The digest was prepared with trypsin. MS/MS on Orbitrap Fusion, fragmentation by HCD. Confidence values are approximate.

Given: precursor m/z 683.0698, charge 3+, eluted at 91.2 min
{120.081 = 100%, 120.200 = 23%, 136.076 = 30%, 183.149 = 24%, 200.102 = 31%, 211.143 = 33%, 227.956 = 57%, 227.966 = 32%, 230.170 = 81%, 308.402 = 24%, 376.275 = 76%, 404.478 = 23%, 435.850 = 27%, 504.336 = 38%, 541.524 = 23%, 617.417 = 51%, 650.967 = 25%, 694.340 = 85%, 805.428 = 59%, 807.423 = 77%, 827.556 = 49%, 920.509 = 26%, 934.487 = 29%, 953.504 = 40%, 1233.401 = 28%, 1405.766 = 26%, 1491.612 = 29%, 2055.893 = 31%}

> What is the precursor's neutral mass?
2046.188 Da, the result of (m/z minus 1.00728) times 3.

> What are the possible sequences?
* (+229.16)-WYDLITAQPLIQK(+229.16) [confident, 99%]

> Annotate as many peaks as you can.
ion	m/z
b3	694.340
cleaved tag	230.170
b4	807.423
y1	376.275
y3	617.417
y5	827.556
y2	504.336
imm Y	136.076
b5	920.509

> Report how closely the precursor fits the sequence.
Calculated m/z 683.0713 implies an error of -2.1 ppm.

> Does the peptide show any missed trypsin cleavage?
No missed cleavages.

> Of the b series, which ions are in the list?
b3, b4 and b5.